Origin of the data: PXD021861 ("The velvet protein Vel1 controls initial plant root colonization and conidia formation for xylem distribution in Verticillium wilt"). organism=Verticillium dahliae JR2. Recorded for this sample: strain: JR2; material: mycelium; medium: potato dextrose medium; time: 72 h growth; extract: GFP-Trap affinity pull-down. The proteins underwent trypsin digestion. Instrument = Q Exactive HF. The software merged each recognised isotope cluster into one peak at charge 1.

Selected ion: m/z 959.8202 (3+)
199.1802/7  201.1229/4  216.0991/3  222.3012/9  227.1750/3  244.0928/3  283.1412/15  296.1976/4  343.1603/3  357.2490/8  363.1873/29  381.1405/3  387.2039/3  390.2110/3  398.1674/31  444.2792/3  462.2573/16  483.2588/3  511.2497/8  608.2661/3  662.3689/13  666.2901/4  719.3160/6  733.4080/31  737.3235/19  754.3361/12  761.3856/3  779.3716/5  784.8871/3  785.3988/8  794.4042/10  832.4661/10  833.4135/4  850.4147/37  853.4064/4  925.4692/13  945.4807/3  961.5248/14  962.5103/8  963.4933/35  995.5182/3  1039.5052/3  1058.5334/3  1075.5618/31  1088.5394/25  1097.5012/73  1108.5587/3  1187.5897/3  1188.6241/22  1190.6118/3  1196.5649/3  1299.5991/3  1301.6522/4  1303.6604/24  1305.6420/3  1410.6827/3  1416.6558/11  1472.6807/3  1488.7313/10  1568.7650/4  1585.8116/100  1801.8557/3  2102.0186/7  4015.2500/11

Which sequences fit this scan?
ILC(cam)ATGYALISEPGQDINEVASIVSEK [very strong]

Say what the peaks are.
199.1802 is a2, 201.1229 is int. IS, 216.0991 is int. QD-CO, 227.1750 is b2, 244.0928 is int. QD, 283.1412 is int. PGQ, 343.1603 is int. DIN, 363.1873 is y3, 387.2039 is b3, 398.1674 is int. PGQD, 462.2573 is y4, 511.2497 is int. PGQDI, 662.3689 is y6, 733.4080 is y7, 779.3716 is b7, 784.8871 is y15-NH3++, 832.4661 is y8, 850.4147 is b8, 945.4807 is b9-H2O, 961.5248 is y9, 963.4933 is b9, 1058.5334 is y10-NH3, 1075.5618 is y10, 1188.6241 is y11, 1303.6604 is y12, 1488.7313 is y14, 1568.7650 is y15-NH3, 1585.8116 is y15, 1801.8557 is y17

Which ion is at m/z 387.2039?
The peak at m/z 387.2039 belongs to b3, i.e. the first 3 residues (ILC), charge 1+.

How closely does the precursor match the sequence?
The error is -3.1 ppm, given a calculated m/z of 959.8232.